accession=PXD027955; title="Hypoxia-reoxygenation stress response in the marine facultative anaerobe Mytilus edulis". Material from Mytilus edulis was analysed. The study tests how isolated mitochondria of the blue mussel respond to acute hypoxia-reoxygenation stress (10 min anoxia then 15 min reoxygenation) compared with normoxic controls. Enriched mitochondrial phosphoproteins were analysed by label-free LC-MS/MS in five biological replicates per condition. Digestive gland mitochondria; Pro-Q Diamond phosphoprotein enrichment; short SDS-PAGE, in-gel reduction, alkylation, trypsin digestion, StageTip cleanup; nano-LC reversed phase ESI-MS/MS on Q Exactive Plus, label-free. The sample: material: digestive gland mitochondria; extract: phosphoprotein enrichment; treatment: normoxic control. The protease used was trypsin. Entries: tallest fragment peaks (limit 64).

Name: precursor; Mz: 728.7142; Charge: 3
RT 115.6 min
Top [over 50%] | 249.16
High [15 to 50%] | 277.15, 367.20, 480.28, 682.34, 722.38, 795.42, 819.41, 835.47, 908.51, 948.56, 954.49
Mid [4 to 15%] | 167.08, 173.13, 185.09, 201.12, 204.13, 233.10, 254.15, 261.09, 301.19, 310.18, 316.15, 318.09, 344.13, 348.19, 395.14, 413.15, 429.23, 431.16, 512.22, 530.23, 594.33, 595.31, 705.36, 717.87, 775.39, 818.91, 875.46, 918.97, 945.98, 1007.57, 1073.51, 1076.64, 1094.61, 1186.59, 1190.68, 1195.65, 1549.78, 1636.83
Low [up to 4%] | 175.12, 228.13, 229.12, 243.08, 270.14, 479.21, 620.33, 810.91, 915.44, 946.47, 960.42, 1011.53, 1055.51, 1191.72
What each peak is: 310.18 -> y2 +YK | 367.20 -> y3 +G | 480.28 -> y4 +L | 594.33 -> y5 +N | 722.38 -> y6 +Q | 835.47 -> y7 +I | 948.56 -> y8 +L | 1076.64 -> y9 +K | 1190.68 -> y10 +N | 717.87 -> y12++ +DE | 1549.78 -> y13 +D | 775.39 -> y13++ | 1636.83 -> y14 +S | 818.91 -> y14++ | 875.46 -> y15++ +L | 918.97 -> y16++ +S | 954.49 -> y17++ +A | 277.15 -> b2 +YI | 348.19 -> b3 +A | 705.36 -> y6-NH3 | 945.98 -> y17-NH3++ | 249.16 -> a2 | 173.13 -> SL-CO internal | 201.12 -> SL internal | 228.13 -> NL internal | 316.15 -> LSD internal | 318.09 -> SDD internal | 819.41 -> y14++ isotope
Possible peptides:
  YIASLSDDENKLIQNLGYK: very high, 99%
Modified residues: none; Formula: C97H154N24O33; Calculated monoisotopic mass: 2183.1110 Da; Precursor mass error: +4.5 ppm; Share of listed intensity explained: 62%; Cleavages seen: 15 of 18; Observed mass: 2183.121 Da; Residues whose order the peaks leave open: Y1-I2, D8-E9, Y18-K19